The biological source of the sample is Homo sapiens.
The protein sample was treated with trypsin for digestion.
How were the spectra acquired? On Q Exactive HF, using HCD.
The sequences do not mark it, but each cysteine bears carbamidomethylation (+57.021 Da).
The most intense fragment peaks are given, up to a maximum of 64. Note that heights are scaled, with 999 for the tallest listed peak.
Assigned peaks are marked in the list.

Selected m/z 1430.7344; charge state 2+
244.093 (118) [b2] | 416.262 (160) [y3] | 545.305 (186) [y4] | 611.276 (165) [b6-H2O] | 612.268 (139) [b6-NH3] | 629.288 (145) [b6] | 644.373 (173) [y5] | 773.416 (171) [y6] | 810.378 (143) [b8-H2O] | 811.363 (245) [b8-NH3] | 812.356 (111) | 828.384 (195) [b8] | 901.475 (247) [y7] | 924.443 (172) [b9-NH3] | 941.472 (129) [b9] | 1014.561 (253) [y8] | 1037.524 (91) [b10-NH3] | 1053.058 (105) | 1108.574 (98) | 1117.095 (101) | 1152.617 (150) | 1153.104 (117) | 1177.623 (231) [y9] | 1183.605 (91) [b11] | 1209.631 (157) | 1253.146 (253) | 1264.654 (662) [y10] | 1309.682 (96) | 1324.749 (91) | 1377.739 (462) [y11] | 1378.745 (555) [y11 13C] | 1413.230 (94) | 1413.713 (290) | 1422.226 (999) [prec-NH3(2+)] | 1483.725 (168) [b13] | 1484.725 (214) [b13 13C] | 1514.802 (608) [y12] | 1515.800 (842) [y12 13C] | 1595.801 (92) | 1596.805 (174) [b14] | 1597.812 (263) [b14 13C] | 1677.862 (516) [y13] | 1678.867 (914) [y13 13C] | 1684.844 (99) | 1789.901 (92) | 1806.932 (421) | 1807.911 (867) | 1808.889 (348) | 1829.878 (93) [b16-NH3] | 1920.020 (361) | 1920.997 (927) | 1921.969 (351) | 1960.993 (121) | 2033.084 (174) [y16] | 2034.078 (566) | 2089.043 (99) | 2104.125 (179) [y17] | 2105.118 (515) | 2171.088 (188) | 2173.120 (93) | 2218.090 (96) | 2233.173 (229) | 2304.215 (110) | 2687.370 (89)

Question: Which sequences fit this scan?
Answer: ENISNAQALLEYHLSYLQEVEQLR, very strong

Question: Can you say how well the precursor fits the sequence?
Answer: Error in ppm: +4.9 (calculated m/z 1430.7274).

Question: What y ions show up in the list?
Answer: y3, y4, y5, y6, y7, y8, y9, y10, y11, y12, y13, y16 and y17.